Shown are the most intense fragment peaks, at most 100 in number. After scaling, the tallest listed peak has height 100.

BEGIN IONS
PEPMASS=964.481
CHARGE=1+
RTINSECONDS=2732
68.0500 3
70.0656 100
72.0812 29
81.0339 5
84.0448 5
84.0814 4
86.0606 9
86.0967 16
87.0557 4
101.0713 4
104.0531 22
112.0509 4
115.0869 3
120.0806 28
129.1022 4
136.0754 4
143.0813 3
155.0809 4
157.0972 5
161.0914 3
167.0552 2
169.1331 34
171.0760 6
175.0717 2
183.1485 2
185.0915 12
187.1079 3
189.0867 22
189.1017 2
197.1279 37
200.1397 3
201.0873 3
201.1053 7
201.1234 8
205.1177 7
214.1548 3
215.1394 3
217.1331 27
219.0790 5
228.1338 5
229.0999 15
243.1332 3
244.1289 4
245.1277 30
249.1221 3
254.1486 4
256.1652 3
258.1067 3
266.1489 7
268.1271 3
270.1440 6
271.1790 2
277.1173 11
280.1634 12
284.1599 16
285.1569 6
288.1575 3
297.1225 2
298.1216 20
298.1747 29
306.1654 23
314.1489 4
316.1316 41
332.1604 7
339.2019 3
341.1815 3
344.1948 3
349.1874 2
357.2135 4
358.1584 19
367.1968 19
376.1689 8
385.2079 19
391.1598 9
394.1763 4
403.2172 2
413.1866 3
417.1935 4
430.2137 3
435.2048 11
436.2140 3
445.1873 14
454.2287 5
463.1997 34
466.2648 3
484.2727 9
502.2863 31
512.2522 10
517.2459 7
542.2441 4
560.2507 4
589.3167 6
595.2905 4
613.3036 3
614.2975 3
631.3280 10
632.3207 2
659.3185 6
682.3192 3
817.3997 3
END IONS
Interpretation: FPMSPVTSV
Est. probability: 0.99
Intensity explained: 57% | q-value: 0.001 | Observed mass: 963.474 Da | Residues the ladder does not order: F1-P2, S8-V9
Fragment matches: y2+ 205.1177; y3+ 306.1654; y5+ 502.2863; y6+ 589.3167; b2+ 245.1277; b3+ 376.1689; b4+ 463.1997; b5+ 560.2507; b6+ 659.3185; y2-H2O+ 187.1079; y5-H2O+ 484.2727; b4-H2O+ 445.1873; b5-H2O+ 542.2441; a2+ 217.1331; a4+ 435.2048; a6+ 631.3280; internal SPV-H2O 266.1489; internal PVT-H2O 280.1634; internal SPV 284.1599; internal PMS-H2O 298.1216; internal PVT 298.1747; internal PMS 316.1316; internal SPVT 385.2079; internal PMSP 413.1866; internal PMSPV 512.2522; internal PMSPVT 613.3036; imm(P) 70.0656; imm(V) 72.0812; imm(M) 104.0531; imm(F) 120.0806

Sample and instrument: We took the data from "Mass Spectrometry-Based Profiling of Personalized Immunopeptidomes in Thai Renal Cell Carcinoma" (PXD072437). Sample species: Homo sapiens. Digestion protocol: none (no protease). Acquisition was done on Q Exactive HF.